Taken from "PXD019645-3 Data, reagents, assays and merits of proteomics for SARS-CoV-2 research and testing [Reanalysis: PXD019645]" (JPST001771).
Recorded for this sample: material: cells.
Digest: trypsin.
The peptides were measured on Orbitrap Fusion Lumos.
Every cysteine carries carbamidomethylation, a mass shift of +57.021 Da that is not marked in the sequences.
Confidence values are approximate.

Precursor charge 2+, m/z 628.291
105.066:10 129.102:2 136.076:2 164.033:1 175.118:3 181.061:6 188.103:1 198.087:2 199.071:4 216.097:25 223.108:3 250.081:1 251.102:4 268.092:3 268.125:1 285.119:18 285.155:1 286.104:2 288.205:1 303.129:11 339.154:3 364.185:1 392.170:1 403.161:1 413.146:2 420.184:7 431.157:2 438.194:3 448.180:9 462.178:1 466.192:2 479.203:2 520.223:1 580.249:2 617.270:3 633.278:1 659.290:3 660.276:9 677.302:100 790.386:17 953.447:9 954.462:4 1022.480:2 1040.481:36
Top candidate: SQSYIPTSGCR (secure)
Modifications: only the fixed ones | Molecular formula: C51H82N16O19S | Calculated mass: 1254.5663 Da | Explained intensity: 84% | Bonds covered: 8 of 10 | Stretches of unproven order: S1-Q2, G9-C10
Fragment annotation:
* 677.302 = y6
* 1040.481 = y9
* 216.097 = b2
* 285.119 = b3-H2O
* 790.386 = y7
* 303.129 = b3
* 953.447 = y8
* 448.180 = b4-H2O
* 660.276 = y6-NH3
* 251.102 = internal SY
* 199.071 = b2-NH3
* 223.108 = internal SY-CO
* 175.118 = y1
* 438.194 = a4
* 339.154 = y6++
* 136.076 = imm. Y
* 479.203 = y4
* 286.104 = b3-NH3
* 466.192 = b4
* 198.087 = b2-H2O
* 580.249 = y5
* 462.178 = y4-NH3
* 364.185 = internal SYI
* 188.103 = a2
* 392.170 = y3